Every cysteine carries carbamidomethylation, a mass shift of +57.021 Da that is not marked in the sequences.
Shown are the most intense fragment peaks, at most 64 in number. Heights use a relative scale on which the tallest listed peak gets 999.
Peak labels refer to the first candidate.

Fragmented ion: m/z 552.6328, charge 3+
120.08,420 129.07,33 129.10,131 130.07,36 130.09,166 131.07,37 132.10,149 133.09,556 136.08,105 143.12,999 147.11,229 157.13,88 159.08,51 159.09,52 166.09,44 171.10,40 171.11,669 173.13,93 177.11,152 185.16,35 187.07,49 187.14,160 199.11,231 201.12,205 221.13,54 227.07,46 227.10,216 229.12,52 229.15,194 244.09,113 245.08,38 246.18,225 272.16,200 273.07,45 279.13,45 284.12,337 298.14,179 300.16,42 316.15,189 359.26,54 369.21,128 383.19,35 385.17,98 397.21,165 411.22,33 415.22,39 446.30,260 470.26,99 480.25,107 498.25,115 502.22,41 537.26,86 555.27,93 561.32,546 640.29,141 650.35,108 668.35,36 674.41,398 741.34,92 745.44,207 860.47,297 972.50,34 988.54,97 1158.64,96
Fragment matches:
- 147.11: y1
- 246.18: y2
- 359.26: y3
- 446.30: y4
- 561.32: y5
- 674.41: y6
- 745.44: y7
- 860.47: y8
- 988.54: y9
- 1158.64: y11
- 171.11: b2
- 272.16: b3
- 369.21: b4
- 498.25: b5
- 555.27: b6
- 668.35: b7
- 129.10: y1-H2O
- 130.09: y1-NH3
- 229.15: y2-NH3
- 480.25: b5-H2O
- 537.26: b6-H2O
- 650.35: b7-H2O
- 143.12: a2
- 470.26: a5
- 159.08: int(EG-CO)
- 173.13: int(VT-CO)
- 187.07: int(EG)
- 199.11: int(TP)
- 201.12: int(VT)
- 227.10: int(PE)
- 229.12: int(ID)
- 244.09: int(QD)
- 284.12: int(PEG)
- 298.14: int(IDS-H2O)
- 300.16: int(EGL)
- 316.15: int(IDS)
- 385.17: int(TPEG)
- 397.21: int(PEGL)
- 415.22: int(DSLV)
- 640.29: int(PEGLQD)
Peptide call: AVTPEGLQDAIDSLVK (confidence 99%)
Modifications: none; Calculated monoisotopic mass: 1654.8778 Da; Explained intensity: 77%; Bonds covered: 14 of 15; Species: Danio rerio; Observed mass: 1654.877 Da

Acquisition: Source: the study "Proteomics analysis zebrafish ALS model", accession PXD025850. The sample is from Danio rerio. Conditions of this sample: material: whole larvae; time: 6 days post fertilization. The protein sample was treated with trypsin for digestion. Recorded on Q Exactive.